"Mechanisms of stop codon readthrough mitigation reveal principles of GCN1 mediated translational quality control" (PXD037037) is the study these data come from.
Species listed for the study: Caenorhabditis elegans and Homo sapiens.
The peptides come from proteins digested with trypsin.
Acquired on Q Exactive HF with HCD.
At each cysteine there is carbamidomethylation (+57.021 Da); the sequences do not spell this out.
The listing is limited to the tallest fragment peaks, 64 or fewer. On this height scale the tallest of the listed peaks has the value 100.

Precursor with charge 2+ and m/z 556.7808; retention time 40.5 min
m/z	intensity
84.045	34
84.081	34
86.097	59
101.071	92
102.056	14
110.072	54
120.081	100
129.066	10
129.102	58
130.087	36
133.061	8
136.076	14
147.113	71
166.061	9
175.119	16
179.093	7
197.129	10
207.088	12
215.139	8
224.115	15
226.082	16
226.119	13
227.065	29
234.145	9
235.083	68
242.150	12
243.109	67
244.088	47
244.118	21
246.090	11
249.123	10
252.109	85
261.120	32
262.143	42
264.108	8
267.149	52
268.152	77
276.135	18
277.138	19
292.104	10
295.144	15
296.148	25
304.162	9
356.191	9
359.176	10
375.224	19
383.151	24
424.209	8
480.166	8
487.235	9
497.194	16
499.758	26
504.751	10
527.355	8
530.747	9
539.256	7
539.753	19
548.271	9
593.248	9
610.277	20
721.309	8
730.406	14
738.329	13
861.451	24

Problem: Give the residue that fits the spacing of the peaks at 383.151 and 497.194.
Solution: It works out to 114.043, which fits asparagine (N) (residue mass 114.043).

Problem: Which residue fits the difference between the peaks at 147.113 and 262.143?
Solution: Peak-to-peak difference 115.030; matches aspartate (D), residue mass 115.027.

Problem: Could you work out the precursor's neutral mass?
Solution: 1111.547 Da. Working: subtract the proton mass 1.00728 from the m/z, then multiply by 2.

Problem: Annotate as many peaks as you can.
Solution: 147.113 -> y_1, 262.143 -> y_2, 375.224 -> y_3, 730.406 -> y_6, 861.451 -> y_7, 499.758 -> y_8 2+, 252.109 -> b_2, 383.151 -> b_3, 497.194 -> b_4, 610.277 -> b_5, 738.329 -> b_6, 129.102 -> y_1-H2O, 130.087 -> y_1-NH3, 235.083 -> b_2-NH3, 480.166 -> b_4-NH3, 593.248 -> b_5-NH3, 721.309 -> b_6-NH3, 224.115 -> a_2, 548.271 -> precursor-NH3 2+, 356.191 -> int(NLQ), 359.176 -> int(MNL), 487.235 -> int(MNLQ), 84.045 -> imm Q-NH3, 84.081 -> imm K-NH3, 86.097 -> imm L/I, 101.071 -> imm Q, 110.072 -> imm H

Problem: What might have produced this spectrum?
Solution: NHMNLQIDK - almost certain, 99%

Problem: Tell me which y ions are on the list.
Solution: y1, y2, y3, y6, y7 and y8.

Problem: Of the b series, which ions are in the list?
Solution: b2, b3, b4, b5 and b6.

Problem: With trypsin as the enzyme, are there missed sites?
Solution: It has none.